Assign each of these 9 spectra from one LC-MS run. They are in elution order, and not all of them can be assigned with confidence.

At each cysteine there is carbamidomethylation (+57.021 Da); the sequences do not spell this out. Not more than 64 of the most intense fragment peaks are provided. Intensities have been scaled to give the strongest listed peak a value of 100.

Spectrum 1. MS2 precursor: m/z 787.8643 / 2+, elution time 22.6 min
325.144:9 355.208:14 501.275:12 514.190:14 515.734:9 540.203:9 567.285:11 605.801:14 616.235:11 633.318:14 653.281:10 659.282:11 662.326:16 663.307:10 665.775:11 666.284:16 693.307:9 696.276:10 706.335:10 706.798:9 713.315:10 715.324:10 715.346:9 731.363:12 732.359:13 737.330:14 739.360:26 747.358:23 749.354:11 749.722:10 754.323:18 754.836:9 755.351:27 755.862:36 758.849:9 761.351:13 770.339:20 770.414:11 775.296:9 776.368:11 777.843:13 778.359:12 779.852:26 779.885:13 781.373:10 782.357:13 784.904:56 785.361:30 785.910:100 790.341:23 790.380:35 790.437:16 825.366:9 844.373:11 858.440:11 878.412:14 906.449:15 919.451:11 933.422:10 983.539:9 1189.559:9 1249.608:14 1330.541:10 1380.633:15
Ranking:
#1 GHM(+15.99)NNVSSVMFHAK, 70%
#2 GHMNNVSSVM(+15.99)FHAK, 20%
Positional isomers that this scan does not fully resolve.
Observed mass: 1573.714 Da
Identified fragments for the leading candidate: 355.208 [y3], 633.318 [y5], 906.449 [y8], 1380.633 [y12], 715.346 [y6-NH3], 878.412 [b9-CH4SO], 755.862 [precursor-CH4SO^2+]

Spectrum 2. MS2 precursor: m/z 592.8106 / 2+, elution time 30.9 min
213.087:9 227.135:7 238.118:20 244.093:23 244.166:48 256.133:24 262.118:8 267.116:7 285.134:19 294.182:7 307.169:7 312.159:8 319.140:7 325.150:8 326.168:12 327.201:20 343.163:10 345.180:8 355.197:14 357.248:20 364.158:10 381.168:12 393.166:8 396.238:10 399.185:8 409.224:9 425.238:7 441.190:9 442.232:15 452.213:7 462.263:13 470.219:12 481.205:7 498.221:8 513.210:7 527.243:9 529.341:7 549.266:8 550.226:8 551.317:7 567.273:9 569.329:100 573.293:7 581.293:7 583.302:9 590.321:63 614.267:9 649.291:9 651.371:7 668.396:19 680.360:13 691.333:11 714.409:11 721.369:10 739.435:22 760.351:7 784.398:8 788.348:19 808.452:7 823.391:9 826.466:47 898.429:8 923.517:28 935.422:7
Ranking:
#1 SSSPSAVPDLPK, 99%
Formula: C51H85N13O19
Calculated mass: 1183.6085 Da
Observed mass: 1183.607 Da
Order not fixed by the main ion series: P8-D9, P11-K12
Identified fragments: 244.166 [y2], 357.248 [y3], 569.329 [y5], 668.396 [y6], 739.435 [y7], 826.466 [y8], 923.517 [y9], 462.263 [y9^2+], 551.317 [y5-H2O], 651.371 [y6-NH3], 808.452 [y8-H2O], 244.093 [b3-H2O], 326.168 [internal PDL], 343.163 [internal SPSA], 355.197 [internal PSAV], 425.238 [internal VPDL], 567.273 [internal PSAVPD]

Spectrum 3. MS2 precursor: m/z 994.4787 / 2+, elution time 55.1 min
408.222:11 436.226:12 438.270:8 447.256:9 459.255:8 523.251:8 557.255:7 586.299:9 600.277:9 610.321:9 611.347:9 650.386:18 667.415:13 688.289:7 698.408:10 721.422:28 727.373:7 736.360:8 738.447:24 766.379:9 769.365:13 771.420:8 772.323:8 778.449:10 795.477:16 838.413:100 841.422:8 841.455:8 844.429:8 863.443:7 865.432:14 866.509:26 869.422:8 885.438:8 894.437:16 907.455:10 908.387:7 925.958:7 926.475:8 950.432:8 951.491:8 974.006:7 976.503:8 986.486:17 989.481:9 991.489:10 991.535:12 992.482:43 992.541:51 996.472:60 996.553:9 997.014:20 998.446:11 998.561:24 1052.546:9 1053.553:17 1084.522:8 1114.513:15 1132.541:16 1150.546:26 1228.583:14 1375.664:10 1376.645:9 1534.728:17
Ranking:
#1 EAGPVSM(+15.99)TFTIPMYNVSK, 90%
Formula: C88H138N20O28S2
Calculated mass: 1986.9431 Da
Observed mass: 1986.943 Da
Order not fixed by the main ion series: E1-A2, G3-V5, S6-M7, T8-F9, P12-M13, N15-K18
Identified fragments: 447.256 [y4], 610.321 [y5], 838.413 [y7], 951.491 [y8], 1052.546 [y9], 1534.728 [y13], 894.437 [y16^2+], 688.289 [b7], 1150.546 [b11], 885.438 [y16-H2O^2+], 523.251 [b6-H2O], 1132.541 [b11-H2O]

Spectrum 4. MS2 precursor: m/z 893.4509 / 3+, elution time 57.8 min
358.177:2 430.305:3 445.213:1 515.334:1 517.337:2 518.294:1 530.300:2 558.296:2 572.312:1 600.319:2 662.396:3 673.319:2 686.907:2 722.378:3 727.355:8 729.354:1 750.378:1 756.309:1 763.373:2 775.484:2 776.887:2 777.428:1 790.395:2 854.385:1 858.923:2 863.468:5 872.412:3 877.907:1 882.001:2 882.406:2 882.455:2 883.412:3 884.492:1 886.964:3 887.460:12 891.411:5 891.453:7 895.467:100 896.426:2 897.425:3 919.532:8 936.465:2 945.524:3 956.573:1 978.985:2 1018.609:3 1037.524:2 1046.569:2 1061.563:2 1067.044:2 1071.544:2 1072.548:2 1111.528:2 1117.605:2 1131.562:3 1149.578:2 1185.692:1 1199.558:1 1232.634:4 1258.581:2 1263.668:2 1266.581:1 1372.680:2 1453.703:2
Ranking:
#1 IATMELFRPHGEAQDFLFVATER, 60%
Observed mass: 2677.331 Da
Identified fragments: 722.378 [y6], 858.923 [y15^2+], 1067.044 [y18^2+], 1131.562 [y19^2+], 1453.703 [b13], 727.355 [b13^2+], 978.985 [b17^2+], 558.296 [y5-NH3], 887.460 [precursor-H2O^3+]

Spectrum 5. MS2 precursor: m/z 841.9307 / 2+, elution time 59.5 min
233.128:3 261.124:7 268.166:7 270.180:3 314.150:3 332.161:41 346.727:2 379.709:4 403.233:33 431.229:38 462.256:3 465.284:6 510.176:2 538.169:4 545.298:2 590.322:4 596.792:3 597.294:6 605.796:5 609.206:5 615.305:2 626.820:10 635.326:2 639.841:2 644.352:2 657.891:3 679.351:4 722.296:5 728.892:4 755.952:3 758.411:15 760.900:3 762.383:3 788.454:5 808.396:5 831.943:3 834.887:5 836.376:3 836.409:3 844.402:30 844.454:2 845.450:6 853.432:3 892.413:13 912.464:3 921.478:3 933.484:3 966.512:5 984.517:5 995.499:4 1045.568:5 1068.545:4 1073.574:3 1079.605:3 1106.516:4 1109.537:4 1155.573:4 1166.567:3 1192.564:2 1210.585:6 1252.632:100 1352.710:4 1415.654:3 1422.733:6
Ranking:
#1 YPAVPSFLEYVQNR, 99%
Formula: C79H115N19O22
Calculated mass: 1681.8464 Da
Observed mass: 1681.847 Da
Order not fixed by the main ion series: Y1-P2, Y10-R14
Identified fragments: 679.351 [y5], 808.396 [y6], 921.478 [y7], 1068.545 [y8], 1155.573 [y9], 1252.632 [y10], 626.820 [y10^2+], 1422.733 [y12], 261.124 [b2], 332.161 [b3], 431.229 [b4], 762.383 [b7], 314.150 [b3-H2O], 233.128 [a2], 403.233 [a4], 268.166 [internal PAV]

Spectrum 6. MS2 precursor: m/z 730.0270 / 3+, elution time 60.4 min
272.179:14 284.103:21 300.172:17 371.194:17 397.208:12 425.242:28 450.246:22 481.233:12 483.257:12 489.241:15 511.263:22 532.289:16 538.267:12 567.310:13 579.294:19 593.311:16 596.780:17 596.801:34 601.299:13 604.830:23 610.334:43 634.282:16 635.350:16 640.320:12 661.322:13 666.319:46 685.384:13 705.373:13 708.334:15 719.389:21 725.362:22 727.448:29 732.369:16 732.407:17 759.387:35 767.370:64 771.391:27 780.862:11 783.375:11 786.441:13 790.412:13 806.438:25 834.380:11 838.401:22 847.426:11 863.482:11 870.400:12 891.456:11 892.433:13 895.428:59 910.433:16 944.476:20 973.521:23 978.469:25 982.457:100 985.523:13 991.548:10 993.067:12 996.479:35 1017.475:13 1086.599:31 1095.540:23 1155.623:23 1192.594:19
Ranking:
#1 WNPLVDPSSPISGATSEFQR, 99%
Formula: C97H146N26O32
Calculated mass: 2187.0596 Da
Observed mass: 2187.059 Da
Order not fixed by the main ion series: W1-N2, P3-L4, P7-S8, F18-R20
Identified fragments: 450.246 [y3], 579.294 [y4], 666.319 [y5], 767.370 [y6], 838.401 [y7], 895.428 [y8], 982.457 [y9], 1095.540 [y10], 1192.594 [y11], 596.801 [y11^2+], 640.320 [y12^2+], 732.369 [y14^2+], 944.476 [y18^2+], 511.263 [b4], 610.334 [b5], 725.362 [b6], 996.479 [b9], 780.862 [y15-H2O^2+], 284.103 [b2-NH3], 593.311 [b5-NH3], 708.334 [b6-NH3], 978.469 [b9-H2O], 425.242 [internal PLVD]

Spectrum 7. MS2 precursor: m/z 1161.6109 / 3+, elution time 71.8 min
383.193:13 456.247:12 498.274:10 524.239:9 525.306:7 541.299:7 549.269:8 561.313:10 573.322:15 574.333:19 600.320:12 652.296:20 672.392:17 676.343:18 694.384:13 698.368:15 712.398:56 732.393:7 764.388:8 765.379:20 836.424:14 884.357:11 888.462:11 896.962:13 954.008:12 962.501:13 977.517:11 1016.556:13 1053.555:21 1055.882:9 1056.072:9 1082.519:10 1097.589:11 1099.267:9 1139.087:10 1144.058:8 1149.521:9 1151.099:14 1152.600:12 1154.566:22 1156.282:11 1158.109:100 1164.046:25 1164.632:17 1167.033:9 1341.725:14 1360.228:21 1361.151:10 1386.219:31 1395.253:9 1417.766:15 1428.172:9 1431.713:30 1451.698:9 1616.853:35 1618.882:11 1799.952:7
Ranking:
#1 QLQQTLPPSALASTWSTLKPEQQLALQSMLSS, 60%
Observed mass: 3481.811 Da
Identified fragments: 524.239 [y5], 652.296 [y6], 765.379 [y7], 836.424 [y8], 1431.713 [y13], 1386.219 [y26^2+], 498.274 [b4], 712.398 [b6], 694.384 [b6-H2O]

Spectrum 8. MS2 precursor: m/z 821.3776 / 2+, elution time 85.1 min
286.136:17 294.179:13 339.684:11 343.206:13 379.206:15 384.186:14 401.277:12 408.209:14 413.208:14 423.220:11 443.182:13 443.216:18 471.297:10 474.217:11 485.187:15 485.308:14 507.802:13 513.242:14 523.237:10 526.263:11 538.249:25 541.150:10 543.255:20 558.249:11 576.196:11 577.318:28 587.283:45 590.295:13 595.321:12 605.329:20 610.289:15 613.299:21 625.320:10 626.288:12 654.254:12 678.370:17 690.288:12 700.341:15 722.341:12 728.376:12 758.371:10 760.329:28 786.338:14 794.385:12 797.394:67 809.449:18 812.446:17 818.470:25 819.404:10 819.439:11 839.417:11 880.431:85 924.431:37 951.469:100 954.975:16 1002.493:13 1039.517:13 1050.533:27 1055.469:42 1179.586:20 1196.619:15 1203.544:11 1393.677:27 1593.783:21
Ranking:
#1 (-17.03)-QITNFMSDIADEFK, 90%
Formula: C73H108N16O25S
Calculated mass: 1640.7392 Da
Observed mass: 1640.741 Da
Order not fixed by the main ion series: Q1-F5, S7-A10, F13-K14
Identified fragments: 294.179 [y2], 423.220 [y3], 538.249 [y4], 924.431 [y8], 1055.469 [y9], 587.283 [b5]

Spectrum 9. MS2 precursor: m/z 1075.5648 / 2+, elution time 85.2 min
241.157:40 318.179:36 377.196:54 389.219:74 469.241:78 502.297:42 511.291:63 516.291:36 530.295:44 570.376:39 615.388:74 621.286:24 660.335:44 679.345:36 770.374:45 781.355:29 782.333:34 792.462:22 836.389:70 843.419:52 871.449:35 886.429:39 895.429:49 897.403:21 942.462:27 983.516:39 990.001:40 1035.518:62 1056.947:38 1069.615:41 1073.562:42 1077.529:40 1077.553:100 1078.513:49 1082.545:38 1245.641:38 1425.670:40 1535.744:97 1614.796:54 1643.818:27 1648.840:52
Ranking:
#1 AIGFIIPLMDAIYASYYTK, 90%
Formula: C104H156N20O27S
Calculated mass: 2149.1170 Da
Observed mass: 2149.115 Da
Order not fixed by the main ion series: A1-I2, G3-F4, P7-I12, Y13-K19
Identified fragments: 895.429 [y7], 1535.744 [y13], 1648.840 [y14], 983.516 [y17^2+], 389.219 [b4], 502.297 [b5], 615.388 [b6], 318.179 [internal IGF]

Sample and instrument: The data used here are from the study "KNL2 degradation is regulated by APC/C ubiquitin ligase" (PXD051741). Taxon: Arabidopsis thaliana. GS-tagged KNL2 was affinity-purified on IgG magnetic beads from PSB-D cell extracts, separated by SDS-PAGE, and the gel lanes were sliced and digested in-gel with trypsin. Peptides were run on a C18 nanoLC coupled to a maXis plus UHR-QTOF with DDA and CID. Conditions of this sample: extract: IgG bead affinity purification, in-gel tryptic digest. Enzymatic digestion was performed using trypsin. Measured on maXis.